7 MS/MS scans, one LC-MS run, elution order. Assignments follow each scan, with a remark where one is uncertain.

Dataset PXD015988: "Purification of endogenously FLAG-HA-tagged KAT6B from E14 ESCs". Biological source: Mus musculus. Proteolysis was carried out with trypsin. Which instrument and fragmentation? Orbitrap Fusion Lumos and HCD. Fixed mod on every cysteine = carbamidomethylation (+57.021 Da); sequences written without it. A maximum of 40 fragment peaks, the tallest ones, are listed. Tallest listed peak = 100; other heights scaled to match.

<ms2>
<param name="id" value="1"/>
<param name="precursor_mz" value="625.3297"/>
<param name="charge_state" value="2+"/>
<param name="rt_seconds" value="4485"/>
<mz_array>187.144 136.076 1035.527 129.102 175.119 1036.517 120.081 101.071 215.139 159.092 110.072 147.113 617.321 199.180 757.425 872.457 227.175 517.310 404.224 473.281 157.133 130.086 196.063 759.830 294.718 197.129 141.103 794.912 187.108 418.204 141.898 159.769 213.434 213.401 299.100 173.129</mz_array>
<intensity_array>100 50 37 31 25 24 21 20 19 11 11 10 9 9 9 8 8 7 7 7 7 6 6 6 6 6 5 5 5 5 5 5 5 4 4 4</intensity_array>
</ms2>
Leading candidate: no confident match

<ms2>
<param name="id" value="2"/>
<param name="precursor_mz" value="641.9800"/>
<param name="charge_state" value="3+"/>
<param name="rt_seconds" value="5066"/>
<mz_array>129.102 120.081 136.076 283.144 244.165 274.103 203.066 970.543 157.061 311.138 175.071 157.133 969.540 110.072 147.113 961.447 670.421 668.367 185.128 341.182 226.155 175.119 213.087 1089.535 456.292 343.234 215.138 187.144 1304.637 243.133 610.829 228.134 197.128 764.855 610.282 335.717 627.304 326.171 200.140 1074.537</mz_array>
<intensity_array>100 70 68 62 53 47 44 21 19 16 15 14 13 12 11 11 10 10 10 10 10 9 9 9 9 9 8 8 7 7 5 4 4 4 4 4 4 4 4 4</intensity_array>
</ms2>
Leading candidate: not identified

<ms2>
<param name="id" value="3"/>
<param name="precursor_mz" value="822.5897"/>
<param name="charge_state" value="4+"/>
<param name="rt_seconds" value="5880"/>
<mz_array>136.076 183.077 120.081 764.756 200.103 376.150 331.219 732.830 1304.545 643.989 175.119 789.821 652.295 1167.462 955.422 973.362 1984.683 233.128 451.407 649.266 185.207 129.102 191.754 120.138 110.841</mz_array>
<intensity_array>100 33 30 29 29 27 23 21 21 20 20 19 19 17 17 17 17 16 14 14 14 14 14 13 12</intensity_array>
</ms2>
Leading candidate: no confident match

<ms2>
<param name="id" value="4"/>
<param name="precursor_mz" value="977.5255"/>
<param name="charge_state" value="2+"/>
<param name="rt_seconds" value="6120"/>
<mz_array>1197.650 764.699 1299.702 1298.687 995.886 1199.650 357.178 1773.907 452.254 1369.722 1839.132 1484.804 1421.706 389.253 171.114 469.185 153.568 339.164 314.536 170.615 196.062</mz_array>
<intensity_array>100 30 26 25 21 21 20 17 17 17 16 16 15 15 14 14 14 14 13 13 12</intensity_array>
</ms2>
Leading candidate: not identified

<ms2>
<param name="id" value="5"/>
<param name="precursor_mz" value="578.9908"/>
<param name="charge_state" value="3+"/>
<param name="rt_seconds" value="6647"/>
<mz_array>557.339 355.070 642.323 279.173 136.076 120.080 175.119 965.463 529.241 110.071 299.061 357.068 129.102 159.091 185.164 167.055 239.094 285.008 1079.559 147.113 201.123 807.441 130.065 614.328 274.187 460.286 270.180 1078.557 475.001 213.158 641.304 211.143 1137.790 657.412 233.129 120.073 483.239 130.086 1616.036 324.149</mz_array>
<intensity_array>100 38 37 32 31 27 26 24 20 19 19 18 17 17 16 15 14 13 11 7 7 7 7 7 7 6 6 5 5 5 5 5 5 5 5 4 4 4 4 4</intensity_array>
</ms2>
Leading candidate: unidentified

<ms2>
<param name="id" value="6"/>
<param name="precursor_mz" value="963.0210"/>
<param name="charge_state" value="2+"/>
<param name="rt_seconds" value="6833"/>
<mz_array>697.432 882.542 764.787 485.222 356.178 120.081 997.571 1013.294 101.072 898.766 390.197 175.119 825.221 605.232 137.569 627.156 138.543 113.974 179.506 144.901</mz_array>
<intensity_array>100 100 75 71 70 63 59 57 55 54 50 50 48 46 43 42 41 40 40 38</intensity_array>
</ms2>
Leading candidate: not identified

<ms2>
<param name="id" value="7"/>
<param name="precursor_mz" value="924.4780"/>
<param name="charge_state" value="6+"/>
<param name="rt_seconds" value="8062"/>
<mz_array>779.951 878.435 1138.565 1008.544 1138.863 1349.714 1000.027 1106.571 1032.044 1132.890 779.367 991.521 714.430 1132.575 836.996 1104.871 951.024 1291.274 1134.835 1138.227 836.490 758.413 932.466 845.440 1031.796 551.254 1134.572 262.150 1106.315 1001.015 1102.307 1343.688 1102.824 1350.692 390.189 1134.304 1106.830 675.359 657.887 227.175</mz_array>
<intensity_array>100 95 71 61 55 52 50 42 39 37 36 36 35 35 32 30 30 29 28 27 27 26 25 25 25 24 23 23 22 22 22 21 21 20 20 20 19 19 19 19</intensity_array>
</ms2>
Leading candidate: not identified